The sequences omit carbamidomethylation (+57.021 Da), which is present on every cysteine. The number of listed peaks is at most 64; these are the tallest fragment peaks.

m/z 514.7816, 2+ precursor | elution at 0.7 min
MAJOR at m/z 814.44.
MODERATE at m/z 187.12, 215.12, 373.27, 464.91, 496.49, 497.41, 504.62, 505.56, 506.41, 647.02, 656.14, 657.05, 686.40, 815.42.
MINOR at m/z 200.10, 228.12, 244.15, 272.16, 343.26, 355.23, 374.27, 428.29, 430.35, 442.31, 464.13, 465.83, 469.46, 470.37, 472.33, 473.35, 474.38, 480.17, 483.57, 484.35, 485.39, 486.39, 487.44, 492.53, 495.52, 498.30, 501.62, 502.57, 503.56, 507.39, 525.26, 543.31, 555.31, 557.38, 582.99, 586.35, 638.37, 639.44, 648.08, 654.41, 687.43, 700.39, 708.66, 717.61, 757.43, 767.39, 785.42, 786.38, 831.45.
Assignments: y8 814.44 | y8 M+1 815.42 | a2 187.12 | b2 215.12 | y6 686.40 | y3 373.27 | b8 785.42 | y2 or a3 244.15 | b7-18 638.37 | y5 557.38 | y4 486.39 | y6 M+1 687.43 | b8-18 767.39 | y3-18 355.23 | b4 343.26 | b5 472.33 | b3 272.16 | b8 M+1 786.38 | b7-18 M+1 639.44 | b6-18 525.26 | b6 543.31
Assignment: TLGAEALEPK - 99%
PTMs: none
Formula: C45H77N11O16
Monoisotopic mass: 1027.5550 Da
Precursor mass error: -6.1 ppm
Backbone bonds with an ion: 7 of 9
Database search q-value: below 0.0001
Residues whose order the peaks leave open: T1-L2, P9-K10

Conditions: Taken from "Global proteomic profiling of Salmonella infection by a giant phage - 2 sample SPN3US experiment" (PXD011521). Digestion was done with trypsin. Data acquired on LTQ Orbitrap Velos. Fragments were measured at unit resolution, so match them within 0.5 m/z.